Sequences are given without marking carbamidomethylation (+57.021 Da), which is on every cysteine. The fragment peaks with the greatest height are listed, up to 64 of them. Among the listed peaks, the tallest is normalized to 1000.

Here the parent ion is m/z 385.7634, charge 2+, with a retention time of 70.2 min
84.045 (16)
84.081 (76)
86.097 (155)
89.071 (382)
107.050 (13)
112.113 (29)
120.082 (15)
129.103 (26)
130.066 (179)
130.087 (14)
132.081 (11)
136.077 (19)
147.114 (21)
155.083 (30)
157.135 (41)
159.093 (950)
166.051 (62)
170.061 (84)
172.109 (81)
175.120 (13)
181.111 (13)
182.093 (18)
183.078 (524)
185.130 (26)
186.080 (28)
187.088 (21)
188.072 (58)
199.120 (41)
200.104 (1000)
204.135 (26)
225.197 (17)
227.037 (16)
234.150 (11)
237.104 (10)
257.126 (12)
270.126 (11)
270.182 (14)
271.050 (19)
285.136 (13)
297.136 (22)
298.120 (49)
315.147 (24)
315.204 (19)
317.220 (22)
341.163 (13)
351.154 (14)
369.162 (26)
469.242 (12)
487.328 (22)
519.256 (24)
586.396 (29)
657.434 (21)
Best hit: LAVGLIGK
Posterior probability: 90%
Modifications: none
Molecular formula: C36H67N9O9
Intensity explained: 11%
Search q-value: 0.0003
Protein: 3-hydroxyacyl-CoA dehydrogenase type-2 (732961, Q1HPX9)
Neutral mass: 769.512 Da
Order not shown by the fragments: G4-L5
Ion assignments:
  147.114 y1
  204.135 y2
  317.220 y3
  487.328 y5
  586.396 y6
  657.434 y7
  185.130 b2
  129.103 y1-H2O
  130.087 y1-NH3
  157.135 a2
  84.081 immonium K-NH3
  86.097 immonium L/I

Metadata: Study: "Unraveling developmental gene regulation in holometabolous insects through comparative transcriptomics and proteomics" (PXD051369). Sample origin: Bombyx mori. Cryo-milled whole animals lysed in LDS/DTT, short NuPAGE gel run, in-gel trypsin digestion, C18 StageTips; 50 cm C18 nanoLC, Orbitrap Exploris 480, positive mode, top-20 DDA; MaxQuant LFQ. Conditions of this sample: material: whole animal; time: egg, freshly laid (white); stage: egg. Digested with trypsin. Spectra were recorded on Orbitrap Exploris 480 using HCD fragmentation.